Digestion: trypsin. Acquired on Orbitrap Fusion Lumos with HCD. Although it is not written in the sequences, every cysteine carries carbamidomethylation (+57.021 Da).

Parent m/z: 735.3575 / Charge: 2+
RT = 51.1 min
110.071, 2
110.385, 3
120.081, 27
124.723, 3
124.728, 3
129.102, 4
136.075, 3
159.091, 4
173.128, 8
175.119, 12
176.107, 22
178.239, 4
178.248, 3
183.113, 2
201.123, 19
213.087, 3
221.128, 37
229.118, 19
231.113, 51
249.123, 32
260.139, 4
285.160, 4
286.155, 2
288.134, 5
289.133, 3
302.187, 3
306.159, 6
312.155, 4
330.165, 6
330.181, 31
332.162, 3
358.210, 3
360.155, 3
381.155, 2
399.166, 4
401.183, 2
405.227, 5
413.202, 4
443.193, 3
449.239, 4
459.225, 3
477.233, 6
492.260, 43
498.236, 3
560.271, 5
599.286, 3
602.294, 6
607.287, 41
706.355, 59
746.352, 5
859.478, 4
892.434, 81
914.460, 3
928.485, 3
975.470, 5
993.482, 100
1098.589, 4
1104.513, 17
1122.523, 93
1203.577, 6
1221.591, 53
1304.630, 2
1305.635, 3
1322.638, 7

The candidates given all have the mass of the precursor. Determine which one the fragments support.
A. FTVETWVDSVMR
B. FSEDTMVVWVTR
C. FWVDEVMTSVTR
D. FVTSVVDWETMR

A, namely FTVETWVDSVMR. Ion types: b and y; matched: 13 for A, 2 for B, 2 for C and 4 for D.

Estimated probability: 99%
Peak annotations: [(993.482, "y8"), (1122.523, "y9"), (892.434, "y7"), (706.355, "y6"), (1221.591, "y10"), (231.113, "b2-H2O"), (492.260, "y4"), (607.287, "y5"), (221.128, "a2"), (249.123, "b2"), (330.181, "b3-H2O"), (120.081, "F immonium"), (229.118, "internal-VE"), (201.123, "internal-TV"), (1104.513, "y9-H2O"), (175.119, "y1"), (173.128, "internal-TV-CO"), (1322.638, "y11"), (306.159, "y2"), (330.165, "internal-TVE"), (477.233, "b4"), (1203.577, "y10-H2O"), (602.294, "y10-H2O^2"), (405.227, "y3"), (288.134, "internal-TW"), (560.271, "b5-H2O"), (746.352, "b6-H2O"), (975.470, "y8-H2O"), (260.139, "internal-TW-CO"), (159.091, "W immonium"), (449.239, "a4"), (312.155, "internal-TVE-H2O"), (289.133, "y2-NH3"), (1305.635, "y11-H2O isotope"), (459.225, "b4-H2O"), (401.183, "internal-WVD"), (183.113, "internal-TV-H2O"), (286.155, "internal-WV"), (1304.630, "y11-H2O")]